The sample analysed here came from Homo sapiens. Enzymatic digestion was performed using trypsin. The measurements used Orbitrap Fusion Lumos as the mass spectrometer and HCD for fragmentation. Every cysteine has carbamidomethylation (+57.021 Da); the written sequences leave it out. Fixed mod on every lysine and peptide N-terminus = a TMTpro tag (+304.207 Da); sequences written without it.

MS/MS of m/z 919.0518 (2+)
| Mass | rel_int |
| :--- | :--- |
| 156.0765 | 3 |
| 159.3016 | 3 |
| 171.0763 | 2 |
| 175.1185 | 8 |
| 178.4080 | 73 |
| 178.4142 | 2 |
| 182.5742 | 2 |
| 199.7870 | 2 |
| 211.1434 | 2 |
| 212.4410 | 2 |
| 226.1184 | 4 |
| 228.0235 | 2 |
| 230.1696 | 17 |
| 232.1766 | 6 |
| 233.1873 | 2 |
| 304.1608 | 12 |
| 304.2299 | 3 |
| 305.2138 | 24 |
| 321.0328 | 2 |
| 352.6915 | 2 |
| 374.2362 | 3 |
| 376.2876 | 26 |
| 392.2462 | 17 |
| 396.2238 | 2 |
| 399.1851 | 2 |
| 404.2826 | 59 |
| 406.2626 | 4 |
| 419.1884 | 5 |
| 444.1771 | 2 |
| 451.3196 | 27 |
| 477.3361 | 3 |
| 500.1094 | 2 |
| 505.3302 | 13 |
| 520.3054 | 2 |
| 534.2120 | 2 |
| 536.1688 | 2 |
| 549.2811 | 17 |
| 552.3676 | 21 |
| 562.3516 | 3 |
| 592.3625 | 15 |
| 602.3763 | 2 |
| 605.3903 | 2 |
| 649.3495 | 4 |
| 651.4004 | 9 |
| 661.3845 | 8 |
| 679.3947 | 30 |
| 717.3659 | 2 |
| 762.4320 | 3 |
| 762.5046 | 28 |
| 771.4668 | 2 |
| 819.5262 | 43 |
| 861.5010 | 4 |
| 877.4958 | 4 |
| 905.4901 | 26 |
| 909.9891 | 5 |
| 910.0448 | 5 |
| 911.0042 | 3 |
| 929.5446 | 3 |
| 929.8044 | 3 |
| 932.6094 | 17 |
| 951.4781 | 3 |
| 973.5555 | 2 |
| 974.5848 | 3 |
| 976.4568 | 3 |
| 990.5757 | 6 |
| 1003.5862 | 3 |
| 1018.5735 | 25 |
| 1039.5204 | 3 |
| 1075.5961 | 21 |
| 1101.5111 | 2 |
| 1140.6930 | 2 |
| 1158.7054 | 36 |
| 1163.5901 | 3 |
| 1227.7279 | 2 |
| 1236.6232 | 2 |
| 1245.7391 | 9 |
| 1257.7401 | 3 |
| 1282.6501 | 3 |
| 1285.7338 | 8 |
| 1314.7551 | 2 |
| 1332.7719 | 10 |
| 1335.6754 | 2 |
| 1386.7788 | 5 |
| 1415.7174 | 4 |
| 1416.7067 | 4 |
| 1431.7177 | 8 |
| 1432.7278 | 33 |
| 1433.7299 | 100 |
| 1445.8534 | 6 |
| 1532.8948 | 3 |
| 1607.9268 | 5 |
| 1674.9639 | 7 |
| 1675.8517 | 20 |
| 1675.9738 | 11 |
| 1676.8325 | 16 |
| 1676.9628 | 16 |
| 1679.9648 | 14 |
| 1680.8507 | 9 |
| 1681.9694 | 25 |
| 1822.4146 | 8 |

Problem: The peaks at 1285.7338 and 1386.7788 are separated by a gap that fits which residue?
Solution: The interval measures 101.0450 and matches threonine (T), residue mass 101.0477.

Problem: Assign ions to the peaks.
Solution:
ion	m/z
y1	451.3196
y2	552.3676
y4	762.5046
y5	819.5262
y6	932.6094
y8	1158.7054
y9	1245.7391
y10	1332.7719
y11	1445.8534
b1	392.2462
b2	505.3302
b3	592.3625
b4	679.3947
b6	905.4901
b7	1018.5735
b8	1075.5961
b10	1285.7338
b11	1386.7788
y8-H2O	1140.6930
y9-H2O	1227.7279
y10-H2O	1314.7551
b4-H2O	661.3845
a2	477.3361
a4	651.4004
a6	877.4958
a7	990.5757
a10	1257.7401
precursor-H2O++	910.0448
tag ion	305.2138

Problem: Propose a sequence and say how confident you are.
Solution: SLSSPELGPLTK (prob. 0.99)